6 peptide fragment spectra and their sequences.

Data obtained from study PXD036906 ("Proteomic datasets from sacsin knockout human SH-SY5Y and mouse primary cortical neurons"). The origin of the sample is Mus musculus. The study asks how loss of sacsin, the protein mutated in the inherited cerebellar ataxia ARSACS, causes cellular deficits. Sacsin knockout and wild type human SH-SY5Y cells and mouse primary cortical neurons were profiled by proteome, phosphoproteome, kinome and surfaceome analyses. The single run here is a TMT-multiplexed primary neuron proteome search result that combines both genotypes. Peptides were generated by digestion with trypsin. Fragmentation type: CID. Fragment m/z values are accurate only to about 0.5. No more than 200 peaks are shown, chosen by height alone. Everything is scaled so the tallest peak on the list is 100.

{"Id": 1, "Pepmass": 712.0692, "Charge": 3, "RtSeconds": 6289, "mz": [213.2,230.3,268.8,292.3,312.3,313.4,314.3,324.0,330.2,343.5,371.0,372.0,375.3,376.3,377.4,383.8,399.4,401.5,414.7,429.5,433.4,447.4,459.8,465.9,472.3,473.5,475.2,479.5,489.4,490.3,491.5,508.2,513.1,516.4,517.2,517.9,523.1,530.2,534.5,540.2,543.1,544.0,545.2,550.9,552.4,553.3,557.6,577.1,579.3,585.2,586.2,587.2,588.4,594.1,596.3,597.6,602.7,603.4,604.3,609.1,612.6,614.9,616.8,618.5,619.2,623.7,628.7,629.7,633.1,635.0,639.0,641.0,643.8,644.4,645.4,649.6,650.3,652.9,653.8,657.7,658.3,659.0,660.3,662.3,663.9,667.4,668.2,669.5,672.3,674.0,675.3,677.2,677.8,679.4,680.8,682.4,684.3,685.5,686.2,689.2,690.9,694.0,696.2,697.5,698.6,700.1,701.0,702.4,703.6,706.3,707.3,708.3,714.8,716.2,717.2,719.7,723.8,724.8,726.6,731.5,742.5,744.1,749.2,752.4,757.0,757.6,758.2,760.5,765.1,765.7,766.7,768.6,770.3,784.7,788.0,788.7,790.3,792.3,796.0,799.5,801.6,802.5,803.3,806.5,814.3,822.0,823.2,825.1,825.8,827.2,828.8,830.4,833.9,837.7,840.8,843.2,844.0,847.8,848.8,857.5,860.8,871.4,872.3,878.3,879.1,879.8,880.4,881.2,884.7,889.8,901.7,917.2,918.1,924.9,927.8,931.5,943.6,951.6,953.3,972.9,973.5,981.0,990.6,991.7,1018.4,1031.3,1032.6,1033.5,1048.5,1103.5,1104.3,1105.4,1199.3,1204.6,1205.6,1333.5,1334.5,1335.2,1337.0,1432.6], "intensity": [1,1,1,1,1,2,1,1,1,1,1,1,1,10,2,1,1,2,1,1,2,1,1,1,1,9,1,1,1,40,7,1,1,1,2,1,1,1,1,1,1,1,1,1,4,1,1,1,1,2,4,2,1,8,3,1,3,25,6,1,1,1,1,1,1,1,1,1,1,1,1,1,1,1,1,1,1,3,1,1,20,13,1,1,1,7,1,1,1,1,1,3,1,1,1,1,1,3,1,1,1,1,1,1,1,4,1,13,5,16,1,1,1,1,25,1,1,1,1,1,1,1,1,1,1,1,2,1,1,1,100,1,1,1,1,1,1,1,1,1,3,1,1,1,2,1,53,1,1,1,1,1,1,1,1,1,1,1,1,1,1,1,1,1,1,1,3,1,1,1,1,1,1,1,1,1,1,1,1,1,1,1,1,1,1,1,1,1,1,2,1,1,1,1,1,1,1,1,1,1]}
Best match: (tmt)-IFQANNDATEVVLNK(tmt)
Probability correct: 0.99
Assignments:
376.3: y1
377.4: y1 M+1
490.3: y2 or b2
517.2: b7(2+)
594.1: b9-18(2+)
602.7: b9(2+)
603.4: y3
604.3: y3 M+1
658.3: b10-18(2+)
667.4: b10(2+)
685.5: y4-17
702.4: y4
703.6: y4 M+1
706.3: precursor-18(3+)
717.2: b11(2+)
766.7: b12(2+)
801.6: y5
802.5: y5 M+1
823.2: y13(2+) or b13(2+)

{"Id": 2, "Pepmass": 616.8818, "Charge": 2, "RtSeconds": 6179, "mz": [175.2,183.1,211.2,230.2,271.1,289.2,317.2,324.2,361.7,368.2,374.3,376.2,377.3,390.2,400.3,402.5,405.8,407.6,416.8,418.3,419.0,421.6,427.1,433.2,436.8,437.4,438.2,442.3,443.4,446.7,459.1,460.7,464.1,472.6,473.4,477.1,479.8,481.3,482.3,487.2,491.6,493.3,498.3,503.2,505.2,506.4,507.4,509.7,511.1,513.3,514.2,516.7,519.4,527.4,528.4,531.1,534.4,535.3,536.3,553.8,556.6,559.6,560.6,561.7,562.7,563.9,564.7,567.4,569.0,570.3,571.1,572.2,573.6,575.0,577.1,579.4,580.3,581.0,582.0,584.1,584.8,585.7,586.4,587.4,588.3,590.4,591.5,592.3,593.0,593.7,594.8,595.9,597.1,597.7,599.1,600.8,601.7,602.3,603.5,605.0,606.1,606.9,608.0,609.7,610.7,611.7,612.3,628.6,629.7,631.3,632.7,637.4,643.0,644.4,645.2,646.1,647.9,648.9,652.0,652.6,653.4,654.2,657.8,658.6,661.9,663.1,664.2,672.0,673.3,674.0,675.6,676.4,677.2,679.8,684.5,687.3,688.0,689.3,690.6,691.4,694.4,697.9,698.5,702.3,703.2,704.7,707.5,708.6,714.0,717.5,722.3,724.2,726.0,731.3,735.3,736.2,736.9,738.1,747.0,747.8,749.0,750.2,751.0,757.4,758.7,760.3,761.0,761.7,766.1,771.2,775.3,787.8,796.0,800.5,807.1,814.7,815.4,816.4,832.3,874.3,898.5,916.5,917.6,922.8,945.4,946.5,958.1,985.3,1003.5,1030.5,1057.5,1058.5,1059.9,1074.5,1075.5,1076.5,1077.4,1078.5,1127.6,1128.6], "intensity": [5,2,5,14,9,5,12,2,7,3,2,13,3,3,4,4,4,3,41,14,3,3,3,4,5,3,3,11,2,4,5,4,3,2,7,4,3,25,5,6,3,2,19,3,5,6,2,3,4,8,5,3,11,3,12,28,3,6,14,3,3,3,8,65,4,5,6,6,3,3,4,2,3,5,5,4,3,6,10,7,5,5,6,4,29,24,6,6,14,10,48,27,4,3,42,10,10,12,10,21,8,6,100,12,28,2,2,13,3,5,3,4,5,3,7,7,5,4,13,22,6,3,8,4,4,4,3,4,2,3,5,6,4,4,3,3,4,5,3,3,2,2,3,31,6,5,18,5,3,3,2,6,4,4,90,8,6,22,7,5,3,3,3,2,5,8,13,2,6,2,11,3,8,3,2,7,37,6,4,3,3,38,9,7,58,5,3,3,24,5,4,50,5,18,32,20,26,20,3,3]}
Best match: (tmt)-STLGFPLIR
Probability correct: 0.99
Assignments:
271.1: y2-17
418.3: b2
481.3: y4-17
482.3: y4-17 M+1
498.3: y4
503.2: a3
531.1: b3
588.3: b4
608.0: precursor-18(2+)
702.3: y6
703.2: y6 M+1
735.3: b5
736.2: b5 M+1
815.4: y7
816.4: y7 M+1
832.3: b6
898.5: y8-18
916.5: y8
917.6: y8 M+1
945.4: b7
946.5: b7 M+1
1058.5: b8

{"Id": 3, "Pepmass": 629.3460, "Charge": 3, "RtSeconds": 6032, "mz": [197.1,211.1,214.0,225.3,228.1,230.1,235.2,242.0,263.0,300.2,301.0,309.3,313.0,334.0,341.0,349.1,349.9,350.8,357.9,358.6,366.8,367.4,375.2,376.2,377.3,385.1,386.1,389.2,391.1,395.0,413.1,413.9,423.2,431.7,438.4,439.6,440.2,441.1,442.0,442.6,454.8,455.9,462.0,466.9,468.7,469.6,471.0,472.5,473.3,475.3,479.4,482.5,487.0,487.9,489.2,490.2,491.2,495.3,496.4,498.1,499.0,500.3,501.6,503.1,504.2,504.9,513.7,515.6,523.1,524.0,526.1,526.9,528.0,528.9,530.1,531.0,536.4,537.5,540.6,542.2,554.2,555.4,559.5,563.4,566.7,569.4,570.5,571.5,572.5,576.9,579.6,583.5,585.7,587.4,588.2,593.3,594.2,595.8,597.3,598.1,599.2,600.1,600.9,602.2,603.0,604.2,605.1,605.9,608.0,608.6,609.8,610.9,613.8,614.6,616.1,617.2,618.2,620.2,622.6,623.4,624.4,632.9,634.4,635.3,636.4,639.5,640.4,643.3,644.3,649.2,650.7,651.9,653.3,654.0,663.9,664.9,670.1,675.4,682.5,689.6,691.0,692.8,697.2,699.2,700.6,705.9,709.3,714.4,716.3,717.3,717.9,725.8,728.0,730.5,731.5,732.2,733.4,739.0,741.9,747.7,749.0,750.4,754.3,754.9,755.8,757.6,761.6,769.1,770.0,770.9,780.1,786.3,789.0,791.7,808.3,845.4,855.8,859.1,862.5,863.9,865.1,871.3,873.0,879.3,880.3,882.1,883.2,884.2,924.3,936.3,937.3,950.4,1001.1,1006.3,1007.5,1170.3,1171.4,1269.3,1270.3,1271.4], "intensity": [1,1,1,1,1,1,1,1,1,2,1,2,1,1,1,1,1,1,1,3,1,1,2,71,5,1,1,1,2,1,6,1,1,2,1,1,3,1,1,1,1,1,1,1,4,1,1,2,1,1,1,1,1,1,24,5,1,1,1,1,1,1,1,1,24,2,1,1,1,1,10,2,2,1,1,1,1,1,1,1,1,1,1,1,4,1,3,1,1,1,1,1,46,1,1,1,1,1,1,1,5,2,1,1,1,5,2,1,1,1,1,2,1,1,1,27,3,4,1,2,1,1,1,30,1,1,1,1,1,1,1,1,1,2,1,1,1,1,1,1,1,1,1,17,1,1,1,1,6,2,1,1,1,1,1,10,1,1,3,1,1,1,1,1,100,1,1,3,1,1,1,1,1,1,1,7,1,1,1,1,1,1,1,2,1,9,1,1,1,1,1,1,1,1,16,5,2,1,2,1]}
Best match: (tmt)-C(cam)VGENFAYVQIK(tmt)
Probability correct: 0.99
Assignments:
309.3: y3(2+)
358.6: y4(2+)
376.2: y1
377.3: y1 M+1
440.2: y5(2+)
468.7: b6(2+)
489.2: y2 or b2
504.2: b7(2+)
528.0: b3-18
528.9: b3-18 M+1
585.7: b8(2+)
599.2: y3-18
600.1: y3-18 M+1
617.2: y3
618.2: y3 M+1
635.3: b9(2+)
716.3: y4
717.3: y4 M+1
755.8: b11(2+)
879.3: y5
880.3: y5 M+1
1007.5: b7
1170.3: b8
1171.4: b8 M+1

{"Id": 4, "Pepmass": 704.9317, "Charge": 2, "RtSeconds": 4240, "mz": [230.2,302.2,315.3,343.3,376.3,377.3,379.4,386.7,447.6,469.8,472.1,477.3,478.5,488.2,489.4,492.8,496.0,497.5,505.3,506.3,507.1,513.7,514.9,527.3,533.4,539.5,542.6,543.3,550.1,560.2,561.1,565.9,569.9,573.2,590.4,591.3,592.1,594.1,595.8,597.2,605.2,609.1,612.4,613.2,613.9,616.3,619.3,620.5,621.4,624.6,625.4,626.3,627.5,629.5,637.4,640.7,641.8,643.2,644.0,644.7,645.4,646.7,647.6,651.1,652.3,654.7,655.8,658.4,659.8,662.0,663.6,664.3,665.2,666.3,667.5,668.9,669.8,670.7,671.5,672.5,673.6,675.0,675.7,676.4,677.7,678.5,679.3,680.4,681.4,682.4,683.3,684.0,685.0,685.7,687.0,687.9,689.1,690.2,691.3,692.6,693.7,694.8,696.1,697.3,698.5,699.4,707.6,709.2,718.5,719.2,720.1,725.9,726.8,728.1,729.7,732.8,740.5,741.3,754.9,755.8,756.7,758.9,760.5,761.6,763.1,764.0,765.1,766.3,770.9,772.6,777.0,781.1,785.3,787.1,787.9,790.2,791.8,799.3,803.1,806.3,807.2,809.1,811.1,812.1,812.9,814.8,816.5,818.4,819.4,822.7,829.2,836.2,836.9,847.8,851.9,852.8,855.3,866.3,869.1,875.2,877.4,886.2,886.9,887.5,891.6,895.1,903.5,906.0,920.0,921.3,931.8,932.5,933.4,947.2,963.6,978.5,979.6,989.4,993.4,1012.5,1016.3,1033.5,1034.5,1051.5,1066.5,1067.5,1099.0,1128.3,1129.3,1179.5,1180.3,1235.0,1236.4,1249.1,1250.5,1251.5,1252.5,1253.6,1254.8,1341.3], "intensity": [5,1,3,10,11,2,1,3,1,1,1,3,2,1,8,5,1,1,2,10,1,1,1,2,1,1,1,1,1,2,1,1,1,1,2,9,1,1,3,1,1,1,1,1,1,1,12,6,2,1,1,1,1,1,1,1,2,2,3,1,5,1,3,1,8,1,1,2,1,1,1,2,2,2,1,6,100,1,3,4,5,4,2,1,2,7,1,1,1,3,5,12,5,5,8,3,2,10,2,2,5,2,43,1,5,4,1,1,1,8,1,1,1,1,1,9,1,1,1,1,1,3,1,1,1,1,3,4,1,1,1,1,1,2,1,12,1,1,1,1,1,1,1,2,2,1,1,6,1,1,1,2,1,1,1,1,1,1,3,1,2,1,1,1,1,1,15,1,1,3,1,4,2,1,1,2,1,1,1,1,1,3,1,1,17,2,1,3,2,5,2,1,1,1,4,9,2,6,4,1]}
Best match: (tmt)-LYLAQNTK(tmt)
Probability correct: 0.99
Assignments:
343.3: b1
376.3: y1
377.3: y1 M+1
477.3: y2
506.3: b2
507.1: b2 M+1
591.3: y3 or a3
619.3: b3
690.2: b4
691.3: b4 M+1
696.1: precursor-18(2+)
719.2: y4
720.1: y4 M+1
790.2: y5
818.4: b5
819.4: b5 M+1
903.5: y6
932.5: b6
933.4: b6 M+1
1033.5: b7
1034.5: b7 M+1
1066.5: y7
1067.5: y7 M+1

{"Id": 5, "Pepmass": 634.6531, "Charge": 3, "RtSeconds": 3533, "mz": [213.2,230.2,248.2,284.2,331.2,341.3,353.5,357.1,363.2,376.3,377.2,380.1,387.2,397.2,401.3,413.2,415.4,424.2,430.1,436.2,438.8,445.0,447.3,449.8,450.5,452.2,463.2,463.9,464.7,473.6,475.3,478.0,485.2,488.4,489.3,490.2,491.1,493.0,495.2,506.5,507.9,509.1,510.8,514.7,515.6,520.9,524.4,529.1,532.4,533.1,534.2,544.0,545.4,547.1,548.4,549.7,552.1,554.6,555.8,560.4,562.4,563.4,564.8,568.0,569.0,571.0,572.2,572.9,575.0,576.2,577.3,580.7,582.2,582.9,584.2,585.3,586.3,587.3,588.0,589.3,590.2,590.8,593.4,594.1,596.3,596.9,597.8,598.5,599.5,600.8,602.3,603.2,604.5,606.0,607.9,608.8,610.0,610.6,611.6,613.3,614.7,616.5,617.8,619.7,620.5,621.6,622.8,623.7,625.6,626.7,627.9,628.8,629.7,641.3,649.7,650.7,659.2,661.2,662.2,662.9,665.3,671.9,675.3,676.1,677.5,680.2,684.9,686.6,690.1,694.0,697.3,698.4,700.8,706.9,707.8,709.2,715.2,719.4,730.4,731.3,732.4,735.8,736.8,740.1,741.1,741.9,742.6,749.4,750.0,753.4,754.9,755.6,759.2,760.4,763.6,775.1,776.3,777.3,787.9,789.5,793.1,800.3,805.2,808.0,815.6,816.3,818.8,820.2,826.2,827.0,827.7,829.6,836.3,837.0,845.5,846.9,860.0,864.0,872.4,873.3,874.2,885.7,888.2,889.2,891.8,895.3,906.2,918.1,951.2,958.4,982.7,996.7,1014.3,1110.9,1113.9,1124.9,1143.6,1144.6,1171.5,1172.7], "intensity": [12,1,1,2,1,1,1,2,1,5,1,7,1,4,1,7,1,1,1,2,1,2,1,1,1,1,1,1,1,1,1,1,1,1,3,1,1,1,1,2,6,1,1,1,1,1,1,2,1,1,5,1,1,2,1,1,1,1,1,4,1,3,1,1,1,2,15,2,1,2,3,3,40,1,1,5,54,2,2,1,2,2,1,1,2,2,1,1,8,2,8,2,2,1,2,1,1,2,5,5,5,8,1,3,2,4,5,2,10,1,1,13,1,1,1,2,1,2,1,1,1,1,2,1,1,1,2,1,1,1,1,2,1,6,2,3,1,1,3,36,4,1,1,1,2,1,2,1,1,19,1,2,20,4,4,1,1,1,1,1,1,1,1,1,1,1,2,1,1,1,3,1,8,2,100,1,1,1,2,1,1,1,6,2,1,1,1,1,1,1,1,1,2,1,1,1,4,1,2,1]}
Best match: (tmt)-ATLSEPGEEPQHPSPP
Probability correct: 0.99
Assignments:
213.2: y2
397.2: y4
507.9: b8(2+)
534.2: y5
572.2: b9(2+)
586.3: y11(2+)
602.3: b4
603.2: b4 M+1
628.8: precursor-18(3+)
650.7: y12(2+)
731.3: b5
732.4: b5 M+1
753.4: b12(2+)
759.2: y7
845.5: b14(2+)
888.2: y8
889.2: y8 M+1
1143.6: b9
1144.6: b9 M+1
1171.5: y11

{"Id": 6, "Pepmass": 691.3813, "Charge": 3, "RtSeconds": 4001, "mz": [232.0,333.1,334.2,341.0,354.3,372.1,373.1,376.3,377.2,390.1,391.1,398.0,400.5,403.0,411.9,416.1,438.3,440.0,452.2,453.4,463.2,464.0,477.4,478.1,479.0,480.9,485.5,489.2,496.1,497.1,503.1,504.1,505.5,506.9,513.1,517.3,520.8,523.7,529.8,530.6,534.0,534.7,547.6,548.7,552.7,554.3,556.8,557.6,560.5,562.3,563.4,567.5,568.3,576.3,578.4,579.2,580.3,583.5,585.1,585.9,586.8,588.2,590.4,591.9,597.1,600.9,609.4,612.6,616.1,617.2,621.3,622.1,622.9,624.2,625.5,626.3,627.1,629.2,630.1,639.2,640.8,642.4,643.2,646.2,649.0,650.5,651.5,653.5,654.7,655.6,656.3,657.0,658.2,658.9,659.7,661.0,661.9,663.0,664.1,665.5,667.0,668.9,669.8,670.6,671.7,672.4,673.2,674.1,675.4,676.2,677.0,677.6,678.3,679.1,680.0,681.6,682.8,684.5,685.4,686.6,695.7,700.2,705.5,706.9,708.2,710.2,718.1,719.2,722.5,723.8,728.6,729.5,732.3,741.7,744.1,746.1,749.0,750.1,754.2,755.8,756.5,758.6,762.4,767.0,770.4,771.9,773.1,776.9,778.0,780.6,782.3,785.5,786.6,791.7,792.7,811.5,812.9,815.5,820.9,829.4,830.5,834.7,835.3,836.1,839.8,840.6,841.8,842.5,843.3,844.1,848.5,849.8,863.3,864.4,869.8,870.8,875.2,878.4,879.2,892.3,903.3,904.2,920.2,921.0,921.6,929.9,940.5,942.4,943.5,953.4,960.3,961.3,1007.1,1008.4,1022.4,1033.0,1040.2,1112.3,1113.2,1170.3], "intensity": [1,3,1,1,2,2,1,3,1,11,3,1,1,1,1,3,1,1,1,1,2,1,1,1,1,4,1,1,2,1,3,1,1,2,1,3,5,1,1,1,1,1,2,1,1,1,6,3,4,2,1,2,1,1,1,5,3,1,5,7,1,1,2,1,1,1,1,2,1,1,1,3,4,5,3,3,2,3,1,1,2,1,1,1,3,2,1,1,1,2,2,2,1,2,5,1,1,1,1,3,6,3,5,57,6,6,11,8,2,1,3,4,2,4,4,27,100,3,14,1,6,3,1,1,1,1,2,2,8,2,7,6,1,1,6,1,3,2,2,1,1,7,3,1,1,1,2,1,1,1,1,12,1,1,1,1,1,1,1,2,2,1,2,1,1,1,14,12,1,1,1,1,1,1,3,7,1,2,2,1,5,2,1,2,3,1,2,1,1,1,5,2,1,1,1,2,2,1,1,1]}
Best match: (tmt)-GEPPPPVGPGEGVGLLGTGR
Probability correct: 0.90
Assignments:
333.1: y3
390.1: y4
391.1: y4 M+1
416.1: b2
503.1: y5
504.1: y5 M+1
673.2: y7
685.4: precursor-18(3+)
785.5: b15(2+)
829.4: y9
841.8: b16(2+)
903.3: b7
904.2: b7 M+1
960.3: b8
961.3: b8 M+1